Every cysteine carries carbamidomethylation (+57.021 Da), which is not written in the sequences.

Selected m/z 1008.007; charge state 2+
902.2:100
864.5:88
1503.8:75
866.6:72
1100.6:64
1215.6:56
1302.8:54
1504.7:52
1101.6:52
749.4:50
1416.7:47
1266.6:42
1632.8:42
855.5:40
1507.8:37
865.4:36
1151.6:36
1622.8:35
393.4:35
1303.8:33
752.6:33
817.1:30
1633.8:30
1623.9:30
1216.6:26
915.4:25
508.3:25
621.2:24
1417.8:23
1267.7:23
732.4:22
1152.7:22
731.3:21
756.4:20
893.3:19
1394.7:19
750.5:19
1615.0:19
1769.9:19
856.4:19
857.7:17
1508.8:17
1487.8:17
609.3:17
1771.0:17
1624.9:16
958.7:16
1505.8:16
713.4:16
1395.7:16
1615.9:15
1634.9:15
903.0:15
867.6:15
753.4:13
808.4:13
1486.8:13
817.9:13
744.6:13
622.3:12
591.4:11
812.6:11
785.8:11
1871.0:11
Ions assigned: 902.2 y16^2; 864.5 y7; 1503.8 y13; 866.6 y15^2; 1100.6 y9; 1215.6 y10; 1302.8 y11; 1504.7 y13+i; 1101.6 y9+i; 749.4 y6; 1416.7 y12; 1266.6 b12; 1632.8 y14; 1507.8 b14; 865.4 y7+i; 1151.6 b11; 1622.8 b15; 393.4 y3; 1303.8 y11+i; 752.6 y13^2; 817.1 y14^2; 1633.8 y14+i; 1623.9 b15+i; 1216.6 y10+i; 915.4 b9; 508.3 y4; 1417.8 y12+i; 1267.7 b12+i; 732.4 y6-NH3; 1152.7 b11+i; 1394.7 b13; 750.5 y6+i; 1769.9 b16; 1508.8 b14+i; 1771.0 b16+i; 958.7 y17^2; 713.4 b7; 1395.7 b13+i; 1486.8 y13-NH3
Peptide: VLAVESNSDVHDQIDFVK, 99%
Mods: none | Chemical formula: C88H139N23O31 | Calculated mass: 2014.0007 Da | Intensity explained: 78% | Bonds covered: 15 of 17 | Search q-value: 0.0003 | Protein match: Thiol peroxidase, putative (tpx, Q601B9) | Residues: 137-154 | Species: Mesomycoplasma hyopneumoniae

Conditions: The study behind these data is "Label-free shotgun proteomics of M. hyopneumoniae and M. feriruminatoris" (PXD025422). The study covers Mesomycoplasma hyopneumoniae 232 and Mycoplasma feriruminatoris. Experimental condition: strain: 232; material: cells; medium: Hayflick medium without glucose with 0.5% sodium pyruvate; time: 48 h growth. Enzyme used for proteolysis: trypsin. The peptide ions were fragmented by CID; the mass spectrometer was LTQ Orbitrap Velos. Fragment m/z values are accurate only to about 0.5.